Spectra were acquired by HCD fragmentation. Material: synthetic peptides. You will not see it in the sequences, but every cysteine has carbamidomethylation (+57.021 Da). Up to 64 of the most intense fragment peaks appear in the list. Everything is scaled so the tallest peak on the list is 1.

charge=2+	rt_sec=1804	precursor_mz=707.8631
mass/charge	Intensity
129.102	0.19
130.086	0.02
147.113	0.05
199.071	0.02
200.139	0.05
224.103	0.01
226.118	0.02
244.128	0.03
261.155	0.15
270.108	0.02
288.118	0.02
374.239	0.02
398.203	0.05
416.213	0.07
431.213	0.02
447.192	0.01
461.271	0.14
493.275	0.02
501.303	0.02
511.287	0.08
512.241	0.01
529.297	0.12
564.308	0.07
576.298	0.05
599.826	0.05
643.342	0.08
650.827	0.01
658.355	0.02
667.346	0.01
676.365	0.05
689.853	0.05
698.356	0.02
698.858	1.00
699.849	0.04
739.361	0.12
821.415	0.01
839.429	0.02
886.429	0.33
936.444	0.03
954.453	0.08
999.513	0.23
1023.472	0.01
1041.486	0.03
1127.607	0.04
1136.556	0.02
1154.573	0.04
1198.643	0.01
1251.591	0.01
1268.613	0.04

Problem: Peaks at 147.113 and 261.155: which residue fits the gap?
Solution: They sit 114.042 apart, and that matches asparagine (N) (residue mass 114.043).

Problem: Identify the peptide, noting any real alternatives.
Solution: ESAKIFYDSINK - 99%

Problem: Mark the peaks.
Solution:
m/z 698.858: p-H2O 2+
m/z 886.429: y7
m/z 999.513: y8
m/z 129.102: y1-H2O
m/z 261.155: y2
m/z 461.271: y4
m/z 529.297: b5
m/z 739.361: y6
m/z 511.287: b5-H2O
m/z 643.342: y11 2+
m/z 954.453: b8
m/z 564.308: y9 2+
m/z 416.213: b4
m/z 200.139: int. AK
m/z 599.826: y10 2+
m/z 147.113: y1
m/z 676.365: b6
m/z 398.203: b4-H2O
m/z 576.298: y5
m/z 1154.573: b10
m/z 1268.613: b11
m/z 1127.607: y9
m/z 244.128: y2-NH3
m/z 1041.486: b9
m/z 936.444: b8-H2O
m/z 658.355: b6-H2O
m/z 1136.556: b10-H2O
m/z 270.108: b3-H2O
m/z 501.303: a5
m/z 839.429: b7
m/z 288.118: b3
m/z 374.239: y3
m/z 130.086: y1-NH3
m/z 199.071: b2-H2O
m/z 1251.591: b11-NH3
m/z 1023.472: b9-H2O
m/z 1198.643: y10
m/z 512.241: b9-H2O 2+
m/z 821.415: b7-H2O

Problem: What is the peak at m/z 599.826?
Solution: At m/z 599.826: y10 2+, corresponding to the last 10 residues (AKIFYDSINK), charge 2+.

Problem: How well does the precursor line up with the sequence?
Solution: m/z calculated: 707.8643. Resulting error: -1.7 ppm.